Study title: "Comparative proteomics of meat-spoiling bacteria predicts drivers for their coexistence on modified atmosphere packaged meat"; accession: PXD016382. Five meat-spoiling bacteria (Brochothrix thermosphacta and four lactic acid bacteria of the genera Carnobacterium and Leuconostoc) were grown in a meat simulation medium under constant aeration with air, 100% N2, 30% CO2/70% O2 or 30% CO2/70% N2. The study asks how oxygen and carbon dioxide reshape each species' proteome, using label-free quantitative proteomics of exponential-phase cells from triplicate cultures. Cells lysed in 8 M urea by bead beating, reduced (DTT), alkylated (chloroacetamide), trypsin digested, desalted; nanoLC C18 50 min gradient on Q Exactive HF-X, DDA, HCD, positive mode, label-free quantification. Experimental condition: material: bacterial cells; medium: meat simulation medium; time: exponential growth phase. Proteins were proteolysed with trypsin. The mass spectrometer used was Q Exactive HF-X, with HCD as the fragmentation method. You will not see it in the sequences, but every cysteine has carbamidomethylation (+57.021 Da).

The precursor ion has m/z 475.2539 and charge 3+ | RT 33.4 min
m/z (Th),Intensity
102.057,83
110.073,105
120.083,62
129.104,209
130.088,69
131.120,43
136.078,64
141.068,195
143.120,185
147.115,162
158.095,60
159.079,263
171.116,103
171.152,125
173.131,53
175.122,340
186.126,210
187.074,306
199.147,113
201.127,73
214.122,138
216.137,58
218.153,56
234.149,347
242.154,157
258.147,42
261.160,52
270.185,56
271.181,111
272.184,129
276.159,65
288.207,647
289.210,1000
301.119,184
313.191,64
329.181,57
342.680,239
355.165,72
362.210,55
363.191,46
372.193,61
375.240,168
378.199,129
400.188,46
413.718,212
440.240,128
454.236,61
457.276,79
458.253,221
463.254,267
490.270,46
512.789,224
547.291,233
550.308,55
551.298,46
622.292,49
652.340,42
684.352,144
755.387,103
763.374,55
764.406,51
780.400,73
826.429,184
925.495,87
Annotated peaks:
m/z 102.057: imm. E
m/z 110.073: imm. H
m/z 143.120: internal-VA-CO
m/z 158.095: y1-NH3
m/z 159.079: a2
m/z 171.116: internal-VA
m/z 171.152: internal-VV-CO
m/z 173.131: internal-SL-CO
m/z 175.122: y1
m/z 186.126: internal-NV-CO
m/z 187.074: b2
m/z 199.147: internal-VV
m/z 201.127: internal-SL
m/z 214.122: internal-NV
m/z 242.154: internal-VAA
m/z 270.185: internal-VVA
m/z 271.181: y2-NH3
m/z 288.207: y2
m/z 301.119: b3
m/z 313.191: internal-NVV
m/z 342.680: y6 2+
m/z 372.193: a4
m/z 375.240: y3
m/z 378.199: y7 2+
m/z 400.188: b4
m/z 413.718: y8 2+
m/z 463.254: y9 2+
m/z 490.270: y4
m/z 512.789: y10 2+
m/z 547.291: y5
m/z 652.340: b7-NH3
m/z 684.352: y6
m/z 755.387: y7
m/z 826.429: y8
m/z 925.495: y9
Putative peptide: GENVVVAAHGN[Deamidated]SLR [high]
Mods: deamidation on N11
Molecular formula: C59H98N20O21
Theoretical neutral mass: 1422.7215 Da
Cleavages seen: 12 of 13
Measured neutral mass: 1422.740 Da
Order taken from the database: G1-E2